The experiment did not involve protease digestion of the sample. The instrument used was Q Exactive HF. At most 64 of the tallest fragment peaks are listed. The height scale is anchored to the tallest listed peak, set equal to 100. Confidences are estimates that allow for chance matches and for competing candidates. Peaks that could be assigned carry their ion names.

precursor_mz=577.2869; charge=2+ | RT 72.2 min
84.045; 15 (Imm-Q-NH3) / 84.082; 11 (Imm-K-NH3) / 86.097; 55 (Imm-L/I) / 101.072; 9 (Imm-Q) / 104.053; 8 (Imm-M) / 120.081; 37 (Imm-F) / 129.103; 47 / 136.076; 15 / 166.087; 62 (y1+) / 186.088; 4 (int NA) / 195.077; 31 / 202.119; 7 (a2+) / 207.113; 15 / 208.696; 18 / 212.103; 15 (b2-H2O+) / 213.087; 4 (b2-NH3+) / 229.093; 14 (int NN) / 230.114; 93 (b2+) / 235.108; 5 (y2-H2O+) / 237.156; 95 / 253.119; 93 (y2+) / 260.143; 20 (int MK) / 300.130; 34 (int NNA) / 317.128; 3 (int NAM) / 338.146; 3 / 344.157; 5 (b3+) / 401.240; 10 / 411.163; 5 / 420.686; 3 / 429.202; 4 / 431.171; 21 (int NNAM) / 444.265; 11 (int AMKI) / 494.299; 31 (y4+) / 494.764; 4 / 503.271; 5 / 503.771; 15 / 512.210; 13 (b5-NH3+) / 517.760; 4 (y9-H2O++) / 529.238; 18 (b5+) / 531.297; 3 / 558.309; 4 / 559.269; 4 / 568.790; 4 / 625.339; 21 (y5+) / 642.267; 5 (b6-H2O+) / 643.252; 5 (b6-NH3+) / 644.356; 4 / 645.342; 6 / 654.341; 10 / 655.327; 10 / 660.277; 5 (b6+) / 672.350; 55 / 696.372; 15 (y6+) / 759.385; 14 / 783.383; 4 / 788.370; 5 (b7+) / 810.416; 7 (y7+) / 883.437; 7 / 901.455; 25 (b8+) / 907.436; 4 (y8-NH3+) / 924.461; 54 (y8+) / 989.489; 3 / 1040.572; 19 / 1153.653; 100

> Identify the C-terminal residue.
Phenylalanine, written F.

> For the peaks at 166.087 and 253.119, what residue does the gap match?
Measured gap 87.032 versus residue mass 87.032: a match to serine (S).

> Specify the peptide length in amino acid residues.
Number of residues: 10.

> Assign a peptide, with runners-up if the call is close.
TQNNAMKISF (prob. 0.99)

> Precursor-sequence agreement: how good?
Computed m/z 577.2871, giving -0.4 ppm error.

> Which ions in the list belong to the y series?
y1, y2, y4, y5, y6, y7 and y8.

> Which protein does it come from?
U1 small nuclear ribonucleoprotein A (SNRPA, P09012), residues 270 to 279.

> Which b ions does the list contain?
b2, b3, b5, b6, b7 and b8.